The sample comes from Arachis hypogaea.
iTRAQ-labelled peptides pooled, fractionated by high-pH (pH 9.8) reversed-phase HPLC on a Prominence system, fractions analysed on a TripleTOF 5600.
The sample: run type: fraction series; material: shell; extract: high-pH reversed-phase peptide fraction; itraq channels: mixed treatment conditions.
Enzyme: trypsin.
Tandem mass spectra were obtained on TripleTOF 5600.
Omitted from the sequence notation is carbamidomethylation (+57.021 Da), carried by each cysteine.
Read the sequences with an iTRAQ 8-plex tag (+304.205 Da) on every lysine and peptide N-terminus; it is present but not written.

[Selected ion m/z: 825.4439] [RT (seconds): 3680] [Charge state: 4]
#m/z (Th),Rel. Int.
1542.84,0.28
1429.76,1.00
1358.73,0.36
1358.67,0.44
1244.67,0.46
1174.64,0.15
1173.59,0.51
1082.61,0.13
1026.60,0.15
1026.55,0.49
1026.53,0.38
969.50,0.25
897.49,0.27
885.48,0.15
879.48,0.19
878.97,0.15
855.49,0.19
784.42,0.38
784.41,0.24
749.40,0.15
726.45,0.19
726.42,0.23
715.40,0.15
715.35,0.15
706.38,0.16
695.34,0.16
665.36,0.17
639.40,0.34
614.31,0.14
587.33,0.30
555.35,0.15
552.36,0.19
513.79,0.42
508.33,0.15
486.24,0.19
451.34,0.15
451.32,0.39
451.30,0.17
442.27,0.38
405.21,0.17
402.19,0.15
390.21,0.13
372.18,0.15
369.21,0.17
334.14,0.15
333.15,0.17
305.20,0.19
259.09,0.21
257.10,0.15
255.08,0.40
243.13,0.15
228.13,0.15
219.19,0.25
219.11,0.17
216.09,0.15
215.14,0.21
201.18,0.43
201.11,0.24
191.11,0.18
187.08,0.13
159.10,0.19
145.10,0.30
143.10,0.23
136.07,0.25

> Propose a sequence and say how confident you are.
{"HINDLEFANALVDAFLEINESSTK": "almost certain"}

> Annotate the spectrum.
y(1): 451.32
y(2): 552.36
y(3): 639.40
y(4): 726.42
y(5): 855.49
y(6): 969.50
y(7): 1082.61
b(1): 442.27
b(2): 555.35
b(4): 784.42
b(6): 1026.55
b(6)(2+): 513.79
b(8): 1244.67
b(10): 1429.76
b(11): 1542.84
b(13)(2+): 878.97
b(8)-NH3(2+): 614.31
b(10)-H2O(2+): 706.38
int. DAF: 334.14
int. LEF: 390.21
b(13)(2+) M+1: 879.48